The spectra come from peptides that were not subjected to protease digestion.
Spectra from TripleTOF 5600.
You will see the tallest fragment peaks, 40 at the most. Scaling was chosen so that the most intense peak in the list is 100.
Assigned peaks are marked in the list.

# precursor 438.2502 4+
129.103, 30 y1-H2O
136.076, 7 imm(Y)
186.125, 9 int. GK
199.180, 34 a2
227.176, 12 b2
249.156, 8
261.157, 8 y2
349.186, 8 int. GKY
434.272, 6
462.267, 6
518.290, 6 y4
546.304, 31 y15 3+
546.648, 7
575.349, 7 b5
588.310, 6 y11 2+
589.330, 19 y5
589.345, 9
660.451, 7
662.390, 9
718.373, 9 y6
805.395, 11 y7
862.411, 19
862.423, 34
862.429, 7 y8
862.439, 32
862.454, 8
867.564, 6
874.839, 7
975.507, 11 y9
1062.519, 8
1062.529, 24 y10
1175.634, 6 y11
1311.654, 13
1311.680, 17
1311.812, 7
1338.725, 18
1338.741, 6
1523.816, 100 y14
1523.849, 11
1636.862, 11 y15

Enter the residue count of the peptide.
The peptide has 16 residues.

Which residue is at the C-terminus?
Residue: lysine (K).

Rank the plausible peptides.
LLGKYISIGSEAEKNK (confidence 99%)

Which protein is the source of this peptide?
Leucyl-cystinyl aminopeptidase (LNPEP, Q9UIQ6), residues 877 to 892.

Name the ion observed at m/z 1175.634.
m/z 1175.634 is labelled y11, which refers to the last 11 residues (ISIGSEAEKNK), charge 1+.